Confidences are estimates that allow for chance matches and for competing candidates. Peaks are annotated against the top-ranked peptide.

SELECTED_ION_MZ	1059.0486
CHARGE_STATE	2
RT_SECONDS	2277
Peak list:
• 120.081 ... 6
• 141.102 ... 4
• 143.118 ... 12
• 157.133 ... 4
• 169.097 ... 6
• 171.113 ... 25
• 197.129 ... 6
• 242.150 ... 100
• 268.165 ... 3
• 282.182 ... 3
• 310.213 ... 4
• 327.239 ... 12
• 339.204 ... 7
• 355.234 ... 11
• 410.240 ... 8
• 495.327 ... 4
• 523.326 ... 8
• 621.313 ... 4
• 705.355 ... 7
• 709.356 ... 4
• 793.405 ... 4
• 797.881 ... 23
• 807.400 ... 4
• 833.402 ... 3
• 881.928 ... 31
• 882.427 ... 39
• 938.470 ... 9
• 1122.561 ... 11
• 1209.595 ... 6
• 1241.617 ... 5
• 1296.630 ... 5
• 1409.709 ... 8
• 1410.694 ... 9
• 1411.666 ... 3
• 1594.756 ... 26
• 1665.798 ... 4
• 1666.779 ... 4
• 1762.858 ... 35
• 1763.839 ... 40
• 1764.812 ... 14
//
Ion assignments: {"242.150": "b3", "882.427": "y17++ M+1", "1762.858": "y17", "881.928": "y17++", "1594.756": "y15", "171.113": "b2", "797.881": "y15++", "143.118": "a2", "327.239": "a4", "1122.561": "y10", "355.234": "b4", "938.470": "y8", "523.326": "b6", "169.097": "internal PA", "120.081": "imm(F)", "1209.595": "y11", "1296.630": "y12", "1665.798": "y16", "495.327": "a6", "141.102": "internal PA-CO", "833.402": "y16++", "282.182": "internal ALP"}
Putative IDs:
1. GIALPAPSNSSPSRITVDGFM (90%)
Formula: C92H149N25O30S; Calculated monoisotopic mass: 2116.0623 Da; Error: +9.6 ppm; Explained intensity: 74%; Bond coverage: 9 of 20; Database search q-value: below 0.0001; Protein: AsmA-like C-terminal domain-containing protein (Amuc_1639, B2UM15); Position in protein: 507-527; Species: Akkermansia muciniphila; Observed mass: 2116.083 Da

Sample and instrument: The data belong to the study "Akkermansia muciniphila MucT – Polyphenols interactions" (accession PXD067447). The sample material stems from Akkermansia muciniphila ATCC BAA-835. Experimental condition: strain: MucT (ATCC BAA-835); material: cells; medium: basal medium; treatment: vehicle control; time: 12 h. The protein sample was treated with trypsin for digestion. Mass spectrometer: Orbitrap Exploris 480. Fragmentation method: HCD.